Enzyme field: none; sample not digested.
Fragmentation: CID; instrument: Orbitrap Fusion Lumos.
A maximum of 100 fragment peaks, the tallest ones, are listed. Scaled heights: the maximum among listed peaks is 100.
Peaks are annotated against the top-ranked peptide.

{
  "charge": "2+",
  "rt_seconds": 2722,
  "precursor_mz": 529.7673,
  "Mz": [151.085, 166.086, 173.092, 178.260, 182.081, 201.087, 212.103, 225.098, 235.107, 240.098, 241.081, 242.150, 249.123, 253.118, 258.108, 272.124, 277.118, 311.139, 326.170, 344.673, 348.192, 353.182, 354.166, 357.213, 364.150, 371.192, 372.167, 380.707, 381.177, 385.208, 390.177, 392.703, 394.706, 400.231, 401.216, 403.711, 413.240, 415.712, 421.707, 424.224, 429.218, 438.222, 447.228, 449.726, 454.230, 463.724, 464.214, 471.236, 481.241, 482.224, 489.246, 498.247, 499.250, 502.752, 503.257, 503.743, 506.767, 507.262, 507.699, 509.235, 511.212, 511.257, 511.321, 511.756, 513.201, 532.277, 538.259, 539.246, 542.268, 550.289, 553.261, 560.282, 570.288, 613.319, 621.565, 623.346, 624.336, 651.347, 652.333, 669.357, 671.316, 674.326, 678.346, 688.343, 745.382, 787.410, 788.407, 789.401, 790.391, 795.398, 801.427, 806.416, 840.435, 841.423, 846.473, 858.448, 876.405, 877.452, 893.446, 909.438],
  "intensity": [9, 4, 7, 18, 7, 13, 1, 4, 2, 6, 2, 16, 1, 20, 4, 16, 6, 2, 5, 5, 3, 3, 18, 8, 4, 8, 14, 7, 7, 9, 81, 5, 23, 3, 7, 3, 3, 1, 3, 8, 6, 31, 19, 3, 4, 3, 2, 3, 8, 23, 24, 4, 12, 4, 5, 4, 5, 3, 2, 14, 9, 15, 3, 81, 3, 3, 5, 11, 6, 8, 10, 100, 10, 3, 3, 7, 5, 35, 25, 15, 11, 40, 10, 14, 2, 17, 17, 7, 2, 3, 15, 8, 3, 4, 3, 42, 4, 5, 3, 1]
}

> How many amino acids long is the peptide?
Number of residues: 9.

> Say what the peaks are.
166.09: y1, 253.12: y2, 390.18: y3, 503.26: y4, 560.28: y5, 688.34: y6, 344.67: y6²⁺, 801.43: y7, 401.22: y7²⁺, 258.11: b2, 371.19: b3, 499.25: b4, 669.36: b6, 806.42: b7, 403.71: b7²⁺, 893.45: b8, 447.23: b8²⁺, 235.11: y2-H2O, 372.17: y3-H2O, 542.27: y5-H2O, 671.32: y6-NH3, 392.70: y7-NH3²⁺, 240.10: b2-H2O, 241.08: b2-NH3, 353.18: b3-H2O, 354.17: b3-NH3, 481.24: b4-H2O, 482.22: b4-NH3, 538.26: b5-H2O, 539.25: b5-NH3, 651.35: b6-H2O, 652.33: b6-NH3, 788.41: b7-H2O, 394.71: b7-H2O²⁺, 438.22: b8-H2O²⁺, 225.10: internal HS, 242.15: internal LQ

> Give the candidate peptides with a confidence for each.
QELQGIHSF
Conf.: 0.90
Further peaks fit a co-eluting peptide: VYTSVQAQY [z=2] - 182.08: y1, 381.18: y3, 509.24: y4, 550.29: b5, 678.35: b6